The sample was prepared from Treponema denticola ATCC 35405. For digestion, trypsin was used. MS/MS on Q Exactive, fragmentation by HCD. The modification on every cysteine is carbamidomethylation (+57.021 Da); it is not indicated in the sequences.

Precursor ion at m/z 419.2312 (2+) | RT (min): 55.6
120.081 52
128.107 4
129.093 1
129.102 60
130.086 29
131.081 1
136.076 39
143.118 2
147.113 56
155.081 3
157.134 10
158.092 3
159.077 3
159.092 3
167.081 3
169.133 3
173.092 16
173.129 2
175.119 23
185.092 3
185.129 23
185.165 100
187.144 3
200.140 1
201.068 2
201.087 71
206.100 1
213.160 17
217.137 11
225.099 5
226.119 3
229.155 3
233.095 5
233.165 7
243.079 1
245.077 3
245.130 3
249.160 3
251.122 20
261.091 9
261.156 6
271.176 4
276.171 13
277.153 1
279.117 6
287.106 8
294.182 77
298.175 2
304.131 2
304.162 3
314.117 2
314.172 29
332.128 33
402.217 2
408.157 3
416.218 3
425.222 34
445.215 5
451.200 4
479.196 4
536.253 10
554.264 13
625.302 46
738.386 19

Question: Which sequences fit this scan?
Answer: VLAEMFK
Estimated confidence: 0.99

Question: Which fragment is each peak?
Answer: y1 at 147.113, y2 at 294.182, y3 at 425.222, y4 at 554.264, y5 at 625.302, y6 at 738.386, b2 at 213.160, y1-H2O at 129.102, y1-NH3 at 130.086, y2-H2O at 276.171, y2-NH3 at 277.153, y4-H2O at 536.253, a2 at 185.165, internal LA-CO at 157.134, internal AE-CO at 173.092, internal LA at 185.129, internal AE at 201.087, internal EM-CO at 233.095, internal EM-H2O at 243.079, internal MF-CO at 251.122, internal EM at 261.091, internal MF at 279.117, internal AEM-H2O at 314.117, internal LAE at 314.172, internal AEM at 332.128, internal EMF at 408.157, internal LAEM at 445.215, internal AEMF at 479.196, imm(F) at 120.081

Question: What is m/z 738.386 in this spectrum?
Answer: mz=738.386; ion=y6; description=the last 6 residues (LAEMFK), charge 1+

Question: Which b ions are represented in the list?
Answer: b2.